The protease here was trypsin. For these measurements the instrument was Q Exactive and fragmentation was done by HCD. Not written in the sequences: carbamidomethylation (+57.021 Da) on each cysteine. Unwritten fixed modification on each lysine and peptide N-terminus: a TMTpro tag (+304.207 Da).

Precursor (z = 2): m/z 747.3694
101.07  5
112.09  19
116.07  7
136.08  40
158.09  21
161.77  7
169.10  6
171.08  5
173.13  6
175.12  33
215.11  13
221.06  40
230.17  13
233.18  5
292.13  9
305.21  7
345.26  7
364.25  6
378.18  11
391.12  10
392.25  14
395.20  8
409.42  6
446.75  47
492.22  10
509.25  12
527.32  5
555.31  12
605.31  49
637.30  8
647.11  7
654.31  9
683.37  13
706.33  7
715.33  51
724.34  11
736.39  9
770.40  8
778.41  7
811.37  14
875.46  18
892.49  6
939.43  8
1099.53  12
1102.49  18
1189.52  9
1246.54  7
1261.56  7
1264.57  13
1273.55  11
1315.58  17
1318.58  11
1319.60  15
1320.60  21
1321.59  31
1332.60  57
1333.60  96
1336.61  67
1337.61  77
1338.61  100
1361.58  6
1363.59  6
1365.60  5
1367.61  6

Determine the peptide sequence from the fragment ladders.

Charge 2+ and m/z 747.3694 put the neutral mass of the precursor at 1492.724 Da.

y series, reading in from the C-terminus, initial value water plus a proton (19.018):
y1 175.12: +156.10 = R
y3 395.20: +220.08 = a gap consistent with G + Y
y? 509.25: +114.05 = a gap consistent with N, or G + G
y? 637.30: +128.05 = Q
y? 724.34: +87.04 = S
y? 811.37: +87.03 = S
y? 939.43: +128.06 = Q
y? 1102.49: +163.06 = Y
Delta mass, final y ion to intact peptide (MH+): 391.24 = S with the terminal +304.21

b ions, from the N-terminus, starting at a proton (1.007):
b1 392.25: +391.24 = S with the terminal +304.21
b2 555.31: +163.06 = Y
b3 683.37: +128.06 = Q
b4 770.40: +87.03 = S
b? 1099.53: +329.13 = a gap of unknown composition
End of the b ladder to MH+ - H2O: 376.19 = a gap of unknown composition

Putting the steps together: SYQSSQ{114.05}{220.08}R. This is not a full sequence.

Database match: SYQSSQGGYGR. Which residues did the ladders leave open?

The gap of 114.05 is GG, calculated 114.043.
The gap of 220.08 is YG, calculated 220.085.
The whole peptide comes to 1492.723 Da, against 1492.724 measured.

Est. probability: 99%
Fragment ions: immonium Q = 101.07 | immonium R-17 = 112.09 | immonium Y = 136.08 | y1-17 = 158.09 | y1 = 175.12 | y2-17 = 215.11 | intact tag = 305.21 | a1 = 364.25 | y3-17 = 378.18 | b1 = 392.25 | y3 = 395.20 | y5-17 = 492.22 | y5 = 509.25 | a2 = 527.32 | b2 = 555.31 | y6 = 637.30 | b3 = 683.37 | y7-18 = 706.33 | y7 = 724.34 | b4 = 770.40 | y8 = 811.37 | y9 = 939.43 | b8 = 1099.53 | y10 = 1102.49